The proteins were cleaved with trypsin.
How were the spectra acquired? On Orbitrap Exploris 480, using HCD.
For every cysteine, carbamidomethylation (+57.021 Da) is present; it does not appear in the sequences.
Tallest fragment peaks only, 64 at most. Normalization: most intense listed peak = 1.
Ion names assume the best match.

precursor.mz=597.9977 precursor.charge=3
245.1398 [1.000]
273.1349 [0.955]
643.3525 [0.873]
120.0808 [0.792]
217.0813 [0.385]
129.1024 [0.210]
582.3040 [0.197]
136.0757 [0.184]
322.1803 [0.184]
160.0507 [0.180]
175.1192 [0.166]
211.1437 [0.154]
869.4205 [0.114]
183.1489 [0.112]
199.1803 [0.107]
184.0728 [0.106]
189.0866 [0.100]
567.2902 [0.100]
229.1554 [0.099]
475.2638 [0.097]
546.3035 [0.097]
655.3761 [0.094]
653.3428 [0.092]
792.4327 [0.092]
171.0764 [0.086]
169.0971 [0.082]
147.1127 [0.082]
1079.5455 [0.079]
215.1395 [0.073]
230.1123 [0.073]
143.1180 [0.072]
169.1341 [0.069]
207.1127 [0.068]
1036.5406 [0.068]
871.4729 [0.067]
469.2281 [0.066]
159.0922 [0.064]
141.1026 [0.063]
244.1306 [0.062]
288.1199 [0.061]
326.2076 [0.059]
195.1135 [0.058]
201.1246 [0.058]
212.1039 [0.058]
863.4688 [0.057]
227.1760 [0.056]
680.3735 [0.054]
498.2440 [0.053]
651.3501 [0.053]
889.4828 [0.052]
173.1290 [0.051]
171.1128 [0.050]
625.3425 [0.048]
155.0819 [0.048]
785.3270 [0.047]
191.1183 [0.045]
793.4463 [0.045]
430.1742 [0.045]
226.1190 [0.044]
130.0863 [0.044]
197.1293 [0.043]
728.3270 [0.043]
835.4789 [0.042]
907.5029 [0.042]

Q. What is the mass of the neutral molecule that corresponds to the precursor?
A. Using (m/z − 1.00728) × 3, the mass is 1790.971 Da.

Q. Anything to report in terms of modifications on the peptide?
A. No reportable modification.

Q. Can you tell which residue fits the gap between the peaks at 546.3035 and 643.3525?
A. gap=97.0490; residue=proline (P); residue mass=97.0528

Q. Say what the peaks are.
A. 643.3525 is y_6 | 120.0808 is immonium F | 322.1803 is y_6^2 | 175.1192 is y_1 | 475.2638 is y_4 | 546.3035 is y_5 | 655.3761 is b_7 | 143.1180 is a_2 | 1036.5406 is b_10 | 871.4729 is b_9-H2O | 141.1026 is b_3-H2O^2 | 889.4828 is b_9 | 171.1128 is b_2 | 625.3425 is y_6-H2O

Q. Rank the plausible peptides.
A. GLKAEGVFSFLPATQAR
Conf.: firm

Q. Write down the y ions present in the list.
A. y1, y4, y5 and y6.

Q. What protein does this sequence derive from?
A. Mitochondrial porin (POR1, A0ABP0C614, Sporothrix eucalyptigena), residues 93 to 109 (not unique: other genes encoding it, 1).